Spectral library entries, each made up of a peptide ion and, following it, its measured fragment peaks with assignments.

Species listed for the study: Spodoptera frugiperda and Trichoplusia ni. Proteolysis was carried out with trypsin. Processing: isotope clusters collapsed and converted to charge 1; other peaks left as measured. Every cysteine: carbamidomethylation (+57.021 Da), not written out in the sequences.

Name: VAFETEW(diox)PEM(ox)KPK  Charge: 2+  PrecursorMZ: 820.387
120.081 : 60.6 = imm. F
129.102 : 8.8 = y1-H2O
143.118 : 25.1 = a2
171.113 : 38.7 = b2
174.055 : 5.1
191.118 : 14.4 = int. AF-CO
203.103 : 5.6 = int. ET-CO
212.139 : 6.5
213.086 : 7.9 = int. ET-H2O
219.113 : 15.6 = int. AF
226.155 : 6.3 = y2-H2O
227.102 : 6.5 = int. PE
231.097 : 12.4 = int. ET
244.166 : 32.4 = y2
249.123 : 23.1 = int. FE-CO
273.161 : 13.4
276.138 : 13.3 = int. M(ox)K
277.118 : 35.3 = int. FE
310.140 : 6.8
318.181 : 22.6 = b3
342.133 : 3.0
348.157 : 9.6 = int. AFE
360.154 : 10.6 = int. FET-H2O
372.260 : 16.1 = y3
374.138 : 17.7 = int. PEM(ox)
378.167 : 9.0 = int. FET
419.230 : 5.3 = a4
428.147 : 2.8
431.199 : 4.3
438.234 : 15.5
447.224 : 7.5 = b4
449.160 : 12.2
455.299 : 8.5 = y4-CH4SO
489.200 : 3.2
502.234 : 39.6 = int. PEM(ox)K
519.297 : 13.4 = y4
530.264 : 7.9 = b5-H2O
652.794 : 5.3 = y10-H2O^2
681.394 : 49.0 = y6-CH4SO
694.343 : 2.9
703.340 : 7.8
717.324 : 2.7
720.305 : 8.0
738.852 : 5.1
745.393 : 100.0 = y6
882.442 : 15.4
899.473 : 18.3
946.434 : 30.9 = y7-NH3
963.464 : 30.9 = y7
1028.507 : 21.3 = y8-CH4SO
1074.497 : 5.6 = y8-H2O
1092.501 : 35.8 = y8
1129.554 : 40.7 = y9-CH4SO
1193.552 : 91.2 = y9
1240.585 : 9.0
1258.599 : 33.5 = y10-CH4SO
1304.593 : 8.6 = y10-H2O
1305.574 : 5.6 = y10-NH3
1322.588 : 32.4 = y10
1405.662 : 8.8 = y11-CH4SO
1451.642 : 5.4 = y11-H2O
1469.661 : 44.4 = y11
1540.708 : 15.1 = y12
1575.775 : 11.4
Posterior probability: 0.90

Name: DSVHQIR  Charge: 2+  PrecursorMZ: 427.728
120.081 : 1.8
129.103 : 3.1
136.076 : 4.2
143.118 : 2.8
147.113 : 2.7
157.097 : 15.6
158.093 : 3.1 = y1-NH3
159.113 : 3.9
169.097 : 2.3
175.072 : 7.2 = a2
175.119 : 13.0 = y1
178.134 : 1.5
203.066 : 7.3 = b2
205.101 : 12.6
223.155 : 6.5
233.096 : 2.7
237.135 : 2.0 = int. VH
244.166 : 1.8
251.150 : 1.8
259.646 : 1.9
260.199 : 2.6
266.126 : 4.0 = int. HQ
282.182 : 1.8
284.125 : 2.4
288.203 : 7.6 = y2
331.208 : 5.7
350.136 : 1.6
385.256 : 2.8
398.253 : 2.2 = y3-H2O
399.237 : 2.6 = y3-NH3
411.204 : 2.4
416.262 : 29.4 = y3
418.723 : 2.3 = precursor-H2O^2
419.220 : 2.7
439.196 : 2.3 = b4
460.254 : 7.2
474.304 : 1.7
532.227 : 1.5
536.294 : 3.4 = y4-NH3
553.321 : 100.0 = y4
567.256 : 1.9 = b5
582.337 : 1.3
588.282 : 1.5
603.349 : 10.4
606.288 : 1.6
623.316 : 32.6
652.391 : 17.1 = y5
716.432 : 7.1
731.391 : 1.4
739.420 : 7.1 = y6
754.356 : 3.3
854.448 : 13.1 = precursor
Posterior probability: 0.99